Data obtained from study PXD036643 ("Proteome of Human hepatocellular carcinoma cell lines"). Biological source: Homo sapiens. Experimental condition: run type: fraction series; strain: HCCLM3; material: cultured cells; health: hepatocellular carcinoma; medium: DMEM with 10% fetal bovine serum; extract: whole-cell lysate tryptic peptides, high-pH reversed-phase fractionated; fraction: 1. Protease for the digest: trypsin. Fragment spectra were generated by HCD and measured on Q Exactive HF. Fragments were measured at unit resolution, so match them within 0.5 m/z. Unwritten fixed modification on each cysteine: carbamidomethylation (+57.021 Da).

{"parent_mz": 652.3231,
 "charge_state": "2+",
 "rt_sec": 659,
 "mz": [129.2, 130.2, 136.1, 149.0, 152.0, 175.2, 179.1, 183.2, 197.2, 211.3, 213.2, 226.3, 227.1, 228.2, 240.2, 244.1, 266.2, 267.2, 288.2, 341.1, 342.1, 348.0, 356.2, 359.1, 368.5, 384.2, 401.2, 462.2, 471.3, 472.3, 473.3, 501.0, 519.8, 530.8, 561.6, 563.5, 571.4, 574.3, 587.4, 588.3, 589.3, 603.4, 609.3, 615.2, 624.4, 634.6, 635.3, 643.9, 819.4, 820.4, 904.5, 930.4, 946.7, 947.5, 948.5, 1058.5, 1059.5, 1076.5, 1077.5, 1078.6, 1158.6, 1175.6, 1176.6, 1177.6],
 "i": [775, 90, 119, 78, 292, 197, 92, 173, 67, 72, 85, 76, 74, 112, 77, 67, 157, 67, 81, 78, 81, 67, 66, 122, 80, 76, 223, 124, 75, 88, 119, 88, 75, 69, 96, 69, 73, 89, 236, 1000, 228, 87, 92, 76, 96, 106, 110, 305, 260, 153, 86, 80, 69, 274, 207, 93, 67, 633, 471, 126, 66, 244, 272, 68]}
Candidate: KVEQNSRPVSC (0.99)
Precursor mass error: -2.6 ppm; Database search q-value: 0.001; Source protein: Actin nucleation-promoting factor WASL (WASL, O00401); Protein's organism: Homo sapiens; Measured neutral mass: 1302.632 Da; Peptide ends: one end was not made by the enzyme; Order not fixed by the main ion series: N5-R7, P8-V9
Fragment assignments:
y1 179.1
y2 266.2
y4 462.2
y7 819.4
y8 947.5
y9 1076.5
y10 1175.6
y10 2+ 588.3
b2 228.2
b10 2+ 563.5
y8-NH3 930.4
y9-H2O 1058.5
y10-NH3 1158.6
b2-NH3 211.3
a5 571.4
y7 M+1 820.4
y8 M+1 948.5
y9 M+1 1077.5